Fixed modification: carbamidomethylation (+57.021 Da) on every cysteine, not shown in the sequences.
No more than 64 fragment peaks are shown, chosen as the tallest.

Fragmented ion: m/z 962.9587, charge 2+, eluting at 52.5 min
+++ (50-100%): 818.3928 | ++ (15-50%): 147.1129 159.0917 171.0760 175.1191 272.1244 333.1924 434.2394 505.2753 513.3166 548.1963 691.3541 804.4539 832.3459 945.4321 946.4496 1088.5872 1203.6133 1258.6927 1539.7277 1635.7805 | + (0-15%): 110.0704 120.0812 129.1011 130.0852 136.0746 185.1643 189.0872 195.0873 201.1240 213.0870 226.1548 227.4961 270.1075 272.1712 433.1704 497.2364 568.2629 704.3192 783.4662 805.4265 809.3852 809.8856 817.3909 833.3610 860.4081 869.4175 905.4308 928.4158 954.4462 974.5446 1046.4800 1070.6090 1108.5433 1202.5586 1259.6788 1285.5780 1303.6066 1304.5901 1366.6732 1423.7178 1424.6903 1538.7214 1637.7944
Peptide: TSTPN[Deamidated]GYDNGIIWATWK
Probability correct: 95%
Mods: deamidation on N5
Formula: C88H125N21O28
Calculated mass: 1923.9003 Da
Precursor error: +1.3 ppm
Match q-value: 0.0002
Source protein: Fibrinogen gamma-B chain (FGG, P12799)
Location: 382-398
Taxon: Bos taurus
Order taken from the database: T1-S2, N5-G6, G10-I12
Peaks accounted for: 147.1129 [y1] | 333.1924 [y2] | 434.2394 [y3] | 505.2753 [y4] | 691.3541 [y5] | 974.5446 [y8] | 1088.5872 [y9] | 1203.6133 [y10] | 1366.6732 [y11] | 1538.7214 [y13] | 1635.7805 [y14] | 818.3928 [y14(2+)] | 189.0872 [b2] | 129.1011 [y1-H2O] | 130.0852 [y1-NH3] | 809.3852 [y14-H2O(2+)] | 809.8856 [y14-NH3(2+)] | 860.4081 [y15-NH3(2+)] | 171.0760 [b2-H2O] | 272.1244 [b3-H2O] | 954.4462 [parent-NH3(2+)] | 213.0870 [int(PN[Deamidated])] | 270.1075 [int(PN[Deamidated]G)] | 433.1704 [int(PN[Deamidated]GY)] | 548.1963 [int(PN[Deamidated]GYD)] | 136.0746 [Y immonium] | 159.0917 [W immonium] | 1539.7277 [y13 13C]

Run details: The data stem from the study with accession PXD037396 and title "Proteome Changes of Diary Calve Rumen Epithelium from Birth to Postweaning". This sample is of Bos taurus origin. Recorded for this sample: strain: Holstein; material: rumen epithelium. Proteins were cut into peptides with trypsin. MS/MS on Q Exactive HF, fragmentation by HCD.